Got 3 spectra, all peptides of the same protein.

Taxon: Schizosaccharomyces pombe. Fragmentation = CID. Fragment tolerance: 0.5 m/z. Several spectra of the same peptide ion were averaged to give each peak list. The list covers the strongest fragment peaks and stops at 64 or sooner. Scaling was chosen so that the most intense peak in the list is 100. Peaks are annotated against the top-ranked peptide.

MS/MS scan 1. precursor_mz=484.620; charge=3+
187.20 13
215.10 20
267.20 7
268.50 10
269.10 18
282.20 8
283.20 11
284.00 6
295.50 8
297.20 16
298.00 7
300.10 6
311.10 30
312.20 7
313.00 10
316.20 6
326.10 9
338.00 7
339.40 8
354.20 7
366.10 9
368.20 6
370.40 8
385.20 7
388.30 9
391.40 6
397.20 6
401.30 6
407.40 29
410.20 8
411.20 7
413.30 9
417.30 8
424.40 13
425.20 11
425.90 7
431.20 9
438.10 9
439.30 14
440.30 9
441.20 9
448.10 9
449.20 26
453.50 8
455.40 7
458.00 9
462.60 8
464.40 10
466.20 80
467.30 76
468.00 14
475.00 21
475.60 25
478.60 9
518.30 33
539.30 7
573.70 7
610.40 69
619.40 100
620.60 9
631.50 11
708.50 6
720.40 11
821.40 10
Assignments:
417.30  y3
518.30  y4
631.50  y5
316.20  y5^2
401.30  y7^2
458.00  y8^2
619.40  y11^2
215.10  b2
326.10  b6^2
708.50  b7
821.40  b8
468.00  b9^2
610.40  y11-H2O^2
187.20  a2
Call: TIPPELGLLTELR [very strong, 99%]

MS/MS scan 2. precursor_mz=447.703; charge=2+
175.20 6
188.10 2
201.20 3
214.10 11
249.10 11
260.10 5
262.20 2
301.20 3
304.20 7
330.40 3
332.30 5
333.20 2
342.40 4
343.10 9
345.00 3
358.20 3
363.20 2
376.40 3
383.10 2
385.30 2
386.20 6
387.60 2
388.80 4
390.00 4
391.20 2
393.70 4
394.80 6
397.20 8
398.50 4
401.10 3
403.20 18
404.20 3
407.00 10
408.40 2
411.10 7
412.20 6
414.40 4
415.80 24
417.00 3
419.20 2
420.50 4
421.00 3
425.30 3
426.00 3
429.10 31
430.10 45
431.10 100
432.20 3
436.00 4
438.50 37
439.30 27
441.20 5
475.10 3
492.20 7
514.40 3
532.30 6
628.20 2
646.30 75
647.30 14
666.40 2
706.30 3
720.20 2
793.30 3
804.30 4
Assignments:
175.20  y1
304.20  y2
403.20  y3
532.30  y4
646.30  y5
793.30  y6
249.10  b2
363.20  b3
492.20  b4
386.20  y3-NH3
438.50  parent-H2O^2
404.20  y3 M+1
647.30  y5 M+1
Call: TM[Oxidation]NEVER [very strong, 99%]

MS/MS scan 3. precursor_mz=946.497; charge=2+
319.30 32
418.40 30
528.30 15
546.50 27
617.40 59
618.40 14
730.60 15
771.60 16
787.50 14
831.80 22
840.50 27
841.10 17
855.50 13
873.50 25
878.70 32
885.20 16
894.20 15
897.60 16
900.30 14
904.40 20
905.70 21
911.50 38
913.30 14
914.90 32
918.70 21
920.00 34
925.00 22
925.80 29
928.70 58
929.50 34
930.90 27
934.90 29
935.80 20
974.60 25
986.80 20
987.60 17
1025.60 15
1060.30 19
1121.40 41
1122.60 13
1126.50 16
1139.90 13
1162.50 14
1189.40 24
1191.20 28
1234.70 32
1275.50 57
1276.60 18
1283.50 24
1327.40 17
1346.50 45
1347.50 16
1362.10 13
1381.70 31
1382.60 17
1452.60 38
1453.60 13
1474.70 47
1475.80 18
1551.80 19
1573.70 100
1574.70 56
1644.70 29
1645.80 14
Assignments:
319.30  y3
418.40  y4
546.50  y5
617.40  y6
730.60  y7
974.60  y9
1121.40  y10
1234.70  y11
1381.70  y12
1452.60  y13
1551.80  y14
840.50  y15^2
771.60  b7
918.70  b8
1162.50  b10
1275.50  b11
1346.50  b12
1474.70  b13
1573.70  b14
1644.70  b15
528.30  y5-H2O
900.30  b8-H2O
618.40  y6 M+1
1122.60  y10 M+1
1276.60  b11 M+1
1347.50  b12 M+1
1382.60  y12 M+1
1453.60  y13 M+1
1475.80  b13 M+1
1574.70  b14 M+1
1645.80  b15 M+1
Call: VIQVAM[Oxidation]LM[Oxidation]DEIAQVATK [very strong, 99%]

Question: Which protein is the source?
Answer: CCR4-Not complex 3'-5'-exoribonuclease subunit Ccr4 (ccr4, O74874).

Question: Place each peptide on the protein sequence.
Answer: TIPPELGLLTELR (218-230), TMNEVER (418-424), VIQVAMLMDEIAQVATK (509-525).

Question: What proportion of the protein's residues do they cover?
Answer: 5% of the protein: 37 of 690 residues.